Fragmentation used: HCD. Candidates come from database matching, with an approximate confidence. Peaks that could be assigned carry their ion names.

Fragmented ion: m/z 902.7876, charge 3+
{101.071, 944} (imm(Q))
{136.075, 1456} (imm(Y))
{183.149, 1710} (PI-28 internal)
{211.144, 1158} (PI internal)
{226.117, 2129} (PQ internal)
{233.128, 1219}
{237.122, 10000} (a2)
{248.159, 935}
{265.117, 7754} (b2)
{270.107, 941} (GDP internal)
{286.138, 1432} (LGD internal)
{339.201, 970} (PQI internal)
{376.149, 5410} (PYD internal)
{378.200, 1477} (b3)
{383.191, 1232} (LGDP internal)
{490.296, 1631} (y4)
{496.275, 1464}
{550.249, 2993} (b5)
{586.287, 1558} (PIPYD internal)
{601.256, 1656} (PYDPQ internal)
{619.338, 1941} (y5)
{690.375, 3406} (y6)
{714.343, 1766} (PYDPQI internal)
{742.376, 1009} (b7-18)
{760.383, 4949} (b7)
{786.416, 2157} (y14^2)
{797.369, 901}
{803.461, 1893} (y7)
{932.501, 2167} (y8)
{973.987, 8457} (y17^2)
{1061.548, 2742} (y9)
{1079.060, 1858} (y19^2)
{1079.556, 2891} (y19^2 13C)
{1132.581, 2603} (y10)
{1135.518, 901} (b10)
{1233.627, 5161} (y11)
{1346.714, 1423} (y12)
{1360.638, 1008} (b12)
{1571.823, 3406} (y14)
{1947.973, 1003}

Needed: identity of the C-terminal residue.
Residue: asparagine (N).

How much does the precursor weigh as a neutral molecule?
By the relation M = (m/z − 1.00728) × 3, M is 2705.341 Da.

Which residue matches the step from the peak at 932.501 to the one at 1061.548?
Spacing 129.047 -> glutamate (E), residue mass 129.043.

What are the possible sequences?
1. TYLGDPIPYDPQITAEELAEKTKN: 99%